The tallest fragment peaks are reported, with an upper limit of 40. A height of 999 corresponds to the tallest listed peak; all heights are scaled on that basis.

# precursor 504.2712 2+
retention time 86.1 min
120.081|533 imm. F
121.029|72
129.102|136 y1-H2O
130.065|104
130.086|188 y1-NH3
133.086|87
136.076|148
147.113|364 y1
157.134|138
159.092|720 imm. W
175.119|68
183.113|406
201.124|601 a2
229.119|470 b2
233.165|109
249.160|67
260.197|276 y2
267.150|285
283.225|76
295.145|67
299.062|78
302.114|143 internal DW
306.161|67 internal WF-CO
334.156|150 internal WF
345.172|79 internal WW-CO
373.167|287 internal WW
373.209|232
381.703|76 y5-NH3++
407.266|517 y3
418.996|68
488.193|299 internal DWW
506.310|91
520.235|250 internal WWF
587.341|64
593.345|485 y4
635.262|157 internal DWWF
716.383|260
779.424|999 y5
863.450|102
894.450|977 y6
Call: LDWWFIK [0.99]
Chemical formula: C53H70N10O10 | Calculated monoisotopic mass: 1006.5276 Da | Precursor mass error: +0.2 ppm | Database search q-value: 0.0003

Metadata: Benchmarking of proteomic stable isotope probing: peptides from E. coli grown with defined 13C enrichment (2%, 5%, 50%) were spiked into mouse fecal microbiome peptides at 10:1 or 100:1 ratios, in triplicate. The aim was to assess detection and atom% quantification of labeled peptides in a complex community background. Recorded for this sample: organism: mouse gut microbiome with Escherichia coli spike-in; material: feces peptides spiked with E. coli peptides; treatment: 13C-labeled E. coli peptide spike-in; dose: 2 atom% 13C. The proteins underwent trypsin digestion. Setup: Orbitrap Fusion, HCD.